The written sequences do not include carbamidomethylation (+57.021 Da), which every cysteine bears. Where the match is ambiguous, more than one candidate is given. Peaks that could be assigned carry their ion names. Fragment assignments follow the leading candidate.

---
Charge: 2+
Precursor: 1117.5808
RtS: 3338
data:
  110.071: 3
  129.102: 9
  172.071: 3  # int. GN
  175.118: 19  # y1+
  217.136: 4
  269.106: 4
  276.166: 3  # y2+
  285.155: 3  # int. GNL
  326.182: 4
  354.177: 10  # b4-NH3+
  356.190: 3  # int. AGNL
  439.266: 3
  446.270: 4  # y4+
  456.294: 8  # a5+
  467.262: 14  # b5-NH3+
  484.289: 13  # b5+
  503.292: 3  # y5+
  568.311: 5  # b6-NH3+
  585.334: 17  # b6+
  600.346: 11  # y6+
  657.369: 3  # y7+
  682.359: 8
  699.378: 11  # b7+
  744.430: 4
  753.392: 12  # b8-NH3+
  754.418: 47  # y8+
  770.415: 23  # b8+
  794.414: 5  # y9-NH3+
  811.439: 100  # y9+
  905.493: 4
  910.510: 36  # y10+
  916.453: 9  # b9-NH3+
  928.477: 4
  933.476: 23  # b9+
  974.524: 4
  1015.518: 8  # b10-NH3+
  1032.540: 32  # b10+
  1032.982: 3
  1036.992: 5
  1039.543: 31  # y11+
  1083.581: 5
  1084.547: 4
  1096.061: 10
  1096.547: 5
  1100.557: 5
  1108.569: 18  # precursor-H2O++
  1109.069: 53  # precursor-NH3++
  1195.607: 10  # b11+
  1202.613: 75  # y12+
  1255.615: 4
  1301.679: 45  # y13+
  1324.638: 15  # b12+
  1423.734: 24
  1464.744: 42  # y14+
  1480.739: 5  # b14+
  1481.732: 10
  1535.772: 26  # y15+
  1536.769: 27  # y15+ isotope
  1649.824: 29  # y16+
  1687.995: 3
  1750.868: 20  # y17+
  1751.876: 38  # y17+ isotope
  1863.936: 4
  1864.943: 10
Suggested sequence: KAGNLTNAYVYEVGPGPGGITR [very high, 99%]
PTMs: none | Calculated monoisotopic mass: 2233.1491 Da | Mass error: -0.9 ppm | Cleavages seen: 16 of 21 | Organism: Homo sapiens | Precursor neutral mass: 2233.147 Da

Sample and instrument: The specimen is from Homo sapiens. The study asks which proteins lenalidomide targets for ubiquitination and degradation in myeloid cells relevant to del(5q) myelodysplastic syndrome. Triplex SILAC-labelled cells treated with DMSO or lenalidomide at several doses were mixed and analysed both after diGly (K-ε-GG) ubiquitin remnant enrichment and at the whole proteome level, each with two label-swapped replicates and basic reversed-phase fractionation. Sample details: extract: whole proteome; method: triplex SILAC (light/medium/heavy), basic reversed-phase fractionation, Q Exactive; silac mix: light lenalidomide 1 uM, medium lenalidomide 10 uM, heavy DMSO; fraction: 07. The digestion used trypsin. Note that fragmentation was by HCD.